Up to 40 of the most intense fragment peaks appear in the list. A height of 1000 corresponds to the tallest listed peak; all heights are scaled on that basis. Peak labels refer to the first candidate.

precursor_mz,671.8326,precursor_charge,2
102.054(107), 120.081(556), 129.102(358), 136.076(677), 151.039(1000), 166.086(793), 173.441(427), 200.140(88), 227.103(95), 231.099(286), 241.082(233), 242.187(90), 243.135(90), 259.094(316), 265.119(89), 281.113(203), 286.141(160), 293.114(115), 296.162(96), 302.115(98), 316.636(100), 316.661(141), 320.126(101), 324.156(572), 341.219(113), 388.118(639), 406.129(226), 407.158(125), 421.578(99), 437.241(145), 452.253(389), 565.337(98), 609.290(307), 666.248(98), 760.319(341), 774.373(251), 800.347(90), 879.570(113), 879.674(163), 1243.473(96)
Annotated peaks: 166.086 (y_1) | 324.156 (y_3) | 452.253 (y_4) | 565.337 (y_5) | 259.094 (b_2) | 241.082 (b_2-H2O) | 760.319 (b_6-H2O) | 102.054 (a_1) | 231.099 (a_2) | 200.140 (internal KA) | 242.187 (internal LK) | 265.119 (internal EY-CO) | 293.114 (internal EY) | 341.219 (internal NLL) | 407.158 (internal YEN) | 120.081 (immonium F) | 136.076 (immonium Y)
Plausible peptides: {"EEYENLLKASF": "secure, 99%"}
Mods: none
Theoretical neutral mass: 1341.6452 Da
Bond coverage: 5 of 10
Protein match: Desmoplakin (DSP, P15924)
Residues: 253-263
Species: Homo sapiens
Measured neutral mass: 1341.651 Da

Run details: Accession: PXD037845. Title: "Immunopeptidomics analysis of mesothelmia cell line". The sample was obtained from Homo sapiens. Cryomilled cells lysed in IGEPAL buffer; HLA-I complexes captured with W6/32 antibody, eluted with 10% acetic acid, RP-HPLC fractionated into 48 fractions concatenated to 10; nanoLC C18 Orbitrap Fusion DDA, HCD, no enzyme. Peptides analyzed as is, no protease digest. For these measurements the instrument was Orbitrap Fusion.